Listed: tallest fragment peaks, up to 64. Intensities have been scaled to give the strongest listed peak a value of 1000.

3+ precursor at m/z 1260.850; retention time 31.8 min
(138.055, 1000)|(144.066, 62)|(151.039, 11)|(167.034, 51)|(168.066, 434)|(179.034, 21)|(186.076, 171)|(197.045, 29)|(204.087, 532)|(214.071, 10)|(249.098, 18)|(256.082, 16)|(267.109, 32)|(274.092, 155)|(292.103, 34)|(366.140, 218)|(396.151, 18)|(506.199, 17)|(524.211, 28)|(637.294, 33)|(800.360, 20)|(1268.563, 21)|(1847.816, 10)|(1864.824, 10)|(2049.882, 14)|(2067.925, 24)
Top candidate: EHEGAIYPDN[Glycan:HexNAc4Hex5NeuAc1]TTDFQK with an M+2 precursor
Confidence in the match: highly likely, 90%
Molecular formula: C154H236N26O83
Calculated monoisotopic mass: 3777.5046 Da
Bond coverage: 5 of 15
Protein's organism: Equus caballus
Observed mass: 3779.528 Da (M+2 peak)
Stretches of unproven order: E1-H2, G4-A5, P8-K16
Peak annotations:
138.055  oxonium HexNAc fragment
144.066  oxonium HexNAc fragment
168.066  oxonium HexNAc-2H2O
186.076  oxonium HexNAc-H2O
204.087  oxonium HexNAc
249.098  b2-H2O
267.109  b2
274.092  oxonium NeuAc-H2O
292.103  oxonium NeuAc
366.140  oxonium HexHexNAc
396.151  b3
506.199  b5-H2O
524.211  b5
637.294  b6
800.360  b7
1864.824  Y0
2067.925  Y1

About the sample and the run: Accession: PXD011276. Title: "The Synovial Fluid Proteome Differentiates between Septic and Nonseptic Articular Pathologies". Sample species: Equus caballus. The sample: material: synovial fluid; health: osteoarthritis; extract: ProteoMiner low-abundance protein enrichment, on-bead tryptic digest. For digestion, trypsin was used. The spectra were recorded on Q Exactive.